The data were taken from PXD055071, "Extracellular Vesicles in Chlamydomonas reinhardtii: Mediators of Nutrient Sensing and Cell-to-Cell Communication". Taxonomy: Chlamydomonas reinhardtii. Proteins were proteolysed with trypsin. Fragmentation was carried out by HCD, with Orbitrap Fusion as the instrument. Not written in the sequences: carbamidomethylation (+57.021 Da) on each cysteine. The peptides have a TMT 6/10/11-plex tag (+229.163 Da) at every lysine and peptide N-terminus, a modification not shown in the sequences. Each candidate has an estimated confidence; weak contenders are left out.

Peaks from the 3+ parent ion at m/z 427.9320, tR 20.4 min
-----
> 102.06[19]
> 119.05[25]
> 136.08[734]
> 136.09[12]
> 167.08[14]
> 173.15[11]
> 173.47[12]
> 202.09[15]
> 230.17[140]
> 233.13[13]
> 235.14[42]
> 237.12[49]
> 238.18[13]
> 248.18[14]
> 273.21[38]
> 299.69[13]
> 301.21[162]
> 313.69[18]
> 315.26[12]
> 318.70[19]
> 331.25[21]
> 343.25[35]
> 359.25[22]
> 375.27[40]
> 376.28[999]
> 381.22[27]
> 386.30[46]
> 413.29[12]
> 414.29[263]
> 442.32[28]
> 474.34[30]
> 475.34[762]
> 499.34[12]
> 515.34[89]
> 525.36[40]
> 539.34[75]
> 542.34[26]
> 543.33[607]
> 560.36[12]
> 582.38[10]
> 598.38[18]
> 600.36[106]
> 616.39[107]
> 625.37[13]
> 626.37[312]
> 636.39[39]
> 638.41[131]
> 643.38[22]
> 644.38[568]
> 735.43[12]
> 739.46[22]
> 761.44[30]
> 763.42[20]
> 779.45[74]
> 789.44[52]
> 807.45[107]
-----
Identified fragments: 102.06 = E immonium, 136.08 = Y immonium, 230.17 = intact tag, 238.18 = y2++, 273.21 = a1+, 301.21 = b1+, 359.25 = y1-NH3+, 376.28 = y1+, 386.30 = a2+, 414.29 = b2+, 475.34 = y2+, 515.34 = a3+, 543.33 = b3+, 616.39 = a4+, 626.37 = b4-H2O+, 638.41 = y3+, 644.38 = b4+, 739.46 = y4+, 779.45 = a5+, 789.44 = b5-H2O+, 807.45 = b5+
Sequence: ALETYVK
Certainty: 0.99
Elemental formula: C54[13C]8H102N10[15N]2O16 | Mass error: -0.3 ppm | Backbone bonds with an ion: 6 of 6 | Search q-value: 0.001 | Protein: Uncharacterized protein (CHLRE_01g010400v5, A8HP72) | Taxon: Chlamydomonas reinhardtii | Residues whose order the peaks leave open: none